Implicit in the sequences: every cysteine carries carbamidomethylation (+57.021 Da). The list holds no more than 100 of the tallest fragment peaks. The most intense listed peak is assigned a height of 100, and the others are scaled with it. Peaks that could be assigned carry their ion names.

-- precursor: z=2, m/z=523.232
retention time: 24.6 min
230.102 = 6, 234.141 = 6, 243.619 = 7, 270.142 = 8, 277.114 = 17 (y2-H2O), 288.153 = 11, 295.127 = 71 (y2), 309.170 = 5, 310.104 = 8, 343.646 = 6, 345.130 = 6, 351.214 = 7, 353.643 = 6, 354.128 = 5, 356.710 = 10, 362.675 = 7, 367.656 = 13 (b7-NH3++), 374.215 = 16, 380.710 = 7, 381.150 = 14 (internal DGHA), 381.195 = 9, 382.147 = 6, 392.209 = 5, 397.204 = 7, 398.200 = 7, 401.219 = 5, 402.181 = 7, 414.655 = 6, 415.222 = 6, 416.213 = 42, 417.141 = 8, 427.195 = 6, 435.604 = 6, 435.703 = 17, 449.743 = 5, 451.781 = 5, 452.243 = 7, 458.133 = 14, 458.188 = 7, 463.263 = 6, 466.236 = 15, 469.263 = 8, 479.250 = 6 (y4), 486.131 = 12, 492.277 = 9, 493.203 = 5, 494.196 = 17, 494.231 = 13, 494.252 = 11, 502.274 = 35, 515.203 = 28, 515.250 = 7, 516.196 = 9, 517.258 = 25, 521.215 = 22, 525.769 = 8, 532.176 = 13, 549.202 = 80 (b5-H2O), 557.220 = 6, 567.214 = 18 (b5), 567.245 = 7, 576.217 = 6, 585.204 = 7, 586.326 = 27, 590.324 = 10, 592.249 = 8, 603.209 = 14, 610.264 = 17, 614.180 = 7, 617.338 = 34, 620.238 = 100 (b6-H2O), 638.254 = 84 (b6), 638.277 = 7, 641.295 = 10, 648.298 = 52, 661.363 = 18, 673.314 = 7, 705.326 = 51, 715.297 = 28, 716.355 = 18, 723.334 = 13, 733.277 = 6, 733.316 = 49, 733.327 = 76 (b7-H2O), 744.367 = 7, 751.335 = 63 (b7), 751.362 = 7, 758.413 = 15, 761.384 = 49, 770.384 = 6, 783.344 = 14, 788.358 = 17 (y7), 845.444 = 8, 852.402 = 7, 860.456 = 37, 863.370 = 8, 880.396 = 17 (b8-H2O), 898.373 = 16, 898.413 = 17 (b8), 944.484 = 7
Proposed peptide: EQDGHAIFE
Match confidence: 0.95
Other possibilities: none found
Mods: none
Chemical formula: C45H64N12O17
Bonds covered: 5 of 8
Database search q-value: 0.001
Termini: one end was not made by the enzyme
Residues the ladder does not order: E1-Q2, D3-H5

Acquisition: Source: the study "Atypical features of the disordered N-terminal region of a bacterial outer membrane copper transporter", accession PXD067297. The sample was obtained from Caulobacter vibrioides NA1000. The sample: strain: NA1000; medium: PYE. Cleaved with trypsin. The data come from timsTOF Pro.